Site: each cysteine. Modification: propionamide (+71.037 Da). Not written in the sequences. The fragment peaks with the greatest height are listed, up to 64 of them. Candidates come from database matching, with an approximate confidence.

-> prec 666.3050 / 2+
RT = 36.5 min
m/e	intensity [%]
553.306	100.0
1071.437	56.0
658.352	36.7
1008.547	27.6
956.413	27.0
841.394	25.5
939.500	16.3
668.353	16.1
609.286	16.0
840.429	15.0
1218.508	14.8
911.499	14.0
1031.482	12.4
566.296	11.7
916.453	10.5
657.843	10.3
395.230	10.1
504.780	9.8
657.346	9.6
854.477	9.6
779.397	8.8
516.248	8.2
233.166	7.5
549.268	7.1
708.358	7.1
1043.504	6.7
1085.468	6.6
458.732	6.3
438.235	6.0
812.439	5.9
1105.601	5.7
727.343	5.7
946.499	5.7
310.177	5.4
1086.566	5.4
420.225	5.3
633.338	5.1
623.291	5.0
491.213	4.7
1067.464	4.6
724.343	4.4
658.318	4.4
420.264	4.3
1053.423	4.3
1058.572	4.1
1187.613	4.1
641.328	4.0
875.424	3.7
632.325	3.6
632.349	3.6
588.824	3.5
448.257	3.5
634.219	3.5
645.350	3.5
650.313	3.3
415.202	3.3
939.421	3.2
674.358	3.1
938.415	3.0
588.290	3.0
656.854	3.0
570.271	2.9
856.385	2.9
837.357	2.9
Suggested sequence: LFDDCTQQYK
P(correct): 99%
Elemental formula: C58H86N14O20S | Calculated monoisotopic mass: 1330.5864 Da | Precursor mass error: +6.8 ppm | Matched intensity: 27% | Source protein: Serine/threonine-protein phosphatase 2A 56 kDa regulatory subunit delta isoform (PPP2R5D, Q14738) | Residues: 480-489 | Taxon: Homo sapiens | Neutral mass: 1330.595 Da
Fragment annotation:
a2	233.17
y2	310.18
y3-H2O	420.23
y3	438.24
b4	491.21
y4-NH3	549.27
y4	566.30
y5-NH3	650.31
y6	841.39
y7	956.41
y8-H2O	1053.42
y8	1071.44
y9	1218.51
Further peaks fit a co-eluting peptide: LWDHATMTEVK/2 at m/z 665.83, with b5 623.29, y6 708.36, b6 724.34, y7 779.40, y8 916.45, y9 1031.48, b9 1085.47

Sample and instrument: The origin of the sample is Homo sapiens. The sample: material: cerebral cortex; clinical group: chronic traumatic encephalopathy; extract: sarkosyl-insoluble fraction. The protein sample was treated with trypsin for digestion. The instrument in this experiment was timsTOF Pro.